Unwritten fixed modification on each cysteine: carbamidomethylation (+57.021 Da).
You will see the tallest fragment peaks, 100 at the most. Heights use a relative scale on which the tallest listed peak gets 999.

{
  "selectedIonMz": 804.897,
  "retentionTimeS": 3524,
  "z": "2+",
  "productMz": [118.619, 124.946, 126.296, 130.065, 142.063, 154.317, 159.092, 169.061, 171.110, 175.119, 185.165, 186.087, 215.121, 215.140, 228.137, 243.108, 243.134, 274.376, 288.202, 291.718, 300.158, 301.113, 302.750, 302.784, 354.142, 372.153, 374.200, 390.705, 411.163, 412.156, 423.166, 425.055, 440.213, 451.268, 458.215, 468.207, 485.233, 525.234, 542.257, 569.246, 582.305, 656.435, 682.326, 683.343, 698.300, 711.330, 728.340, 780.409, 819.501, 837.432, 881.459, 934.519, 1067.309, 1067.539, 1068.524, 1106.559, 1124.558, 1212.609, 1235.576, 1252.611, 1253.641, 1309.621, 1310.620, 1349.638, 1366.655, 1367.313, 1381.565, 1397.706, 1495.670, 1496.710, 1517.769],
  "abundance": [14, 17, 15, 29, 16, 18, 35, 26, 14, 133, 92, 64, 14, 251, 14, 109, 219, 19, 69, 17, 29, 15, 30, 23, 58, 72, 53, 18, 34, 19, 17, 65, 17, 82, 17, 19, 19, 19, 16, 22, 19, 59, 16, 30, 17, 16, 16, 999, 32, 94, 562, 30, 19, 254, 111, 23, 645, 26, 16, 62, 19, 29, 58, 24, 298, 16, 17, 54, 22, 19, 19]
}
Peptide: IEGGQGWTPTMYIR, firm
Modified residues: none
Molecular formula: C72H109N19O21S
Backbone bonds with an ion: 13 of 13
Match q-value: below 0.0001
Observed mass: 1607.779 Da
Order not fixed by the main ion series: none
Annotation:
- 159.092: immonium W
- 175.119: y1+
- 186.087: internal GQ
- 215.140: a2+
- 243.108: internal GGQ
- 243.134: b2+
- 288.202: y2+
- 300.158: b3+
- 372.153: internal EGGQ
- 451.268: y3+
- 468.207: b5-NH3+
- 485.233: b5+
- 525.234: b6-NH3+
- 542.257: b6+
- 582.305: y4+
- 683.343: y5+
- 728.340: b7+
- 780.409: y6+
- 881.459: y7+
- 1067.539: y8+
- 1106.559: y9-H2O+
- 1124.558: y9+
- 1235.576: y10-NH3+
- 1252.611: y10+
- 1309.621: y11+
- 1349.638: y12-NH3+
- 1366.655: y12+
- 1495.670: y13+

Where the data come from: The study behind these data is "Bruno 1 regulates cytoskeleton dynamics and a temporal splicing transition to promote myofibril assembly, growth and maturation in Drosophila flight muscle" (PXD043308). Sample: Drosophila melanogaster. Recorded for this sample: material: flight muscle. Protease for the digest: trypsin. Instrument = Q Exactive HF; fragmentation = HCD.